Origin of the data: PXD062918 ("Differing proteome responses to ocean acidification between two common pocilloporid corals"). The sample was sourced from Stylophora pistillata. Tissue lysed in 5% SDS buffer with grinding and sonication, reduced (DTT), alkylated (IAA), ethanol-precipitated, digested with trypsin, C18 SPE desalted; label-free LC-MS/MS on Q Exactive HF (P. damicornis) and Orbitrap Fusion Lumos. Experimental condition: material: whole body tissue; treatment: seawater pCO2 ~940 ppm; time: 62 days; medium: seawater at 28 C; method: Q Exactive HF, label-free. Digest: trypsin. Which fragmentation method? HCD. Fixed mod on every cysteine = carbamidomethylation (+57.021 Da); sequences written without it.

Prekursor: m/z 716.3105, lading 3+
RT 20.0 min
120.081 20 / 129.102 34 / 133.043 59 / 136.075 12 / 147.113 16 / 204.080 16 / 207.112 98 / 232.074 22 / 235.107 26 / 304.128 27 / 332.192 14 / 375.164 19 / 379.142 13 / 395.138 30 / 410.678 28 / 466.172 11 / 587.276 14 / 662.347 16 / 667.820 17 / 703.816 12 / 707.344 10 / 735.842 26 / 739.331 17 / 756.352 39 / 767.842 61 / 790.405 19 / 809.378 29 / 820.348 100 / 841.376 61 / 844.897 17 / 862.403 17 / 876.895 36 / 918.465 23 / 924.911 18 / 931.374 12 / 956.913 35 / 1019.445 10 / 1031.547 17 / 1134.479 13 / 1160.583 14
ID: SFCAFGAGSKDAQPEM(+15.99)DNAK
P(correct): 99%
Theoretical neutral mass: 2145.9096 Da | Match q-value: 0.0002 | Protein match: Tubulin polymerization-promoting protein family member 2 (Tppp2, A0A2B4RYA6) | Location: 12-31 | Protein's organism: Stylophora pistillata
Assigned peaks:
y7: 820.348
a2: 207.112
y16++: 841.376
y15++: 767.842
Imm-C(cam): 133.043
y7-CH4SO: 756.352
y17++: 876.895
y18++: 956.913
y1-H2O: 129.102
b3: 395.138
y16-CH4SO++: 809.378
y7++: 410.678
y15-CH4SO++: 735.842
b2: 235.107
CA internal: 232.074
Imm-F: 120.081
y18-CH4SO++: 924.911
y17-CH4SO++: 844.897
y14++: 739.331
y1: 147.113
CA-CO internal: 204.080
y3: 332.192
FCA internal: 379.142
y10: 1134.479
y8-NH3: 931.374
y13++: 703.816
b4: 466.172
y9: 1019.445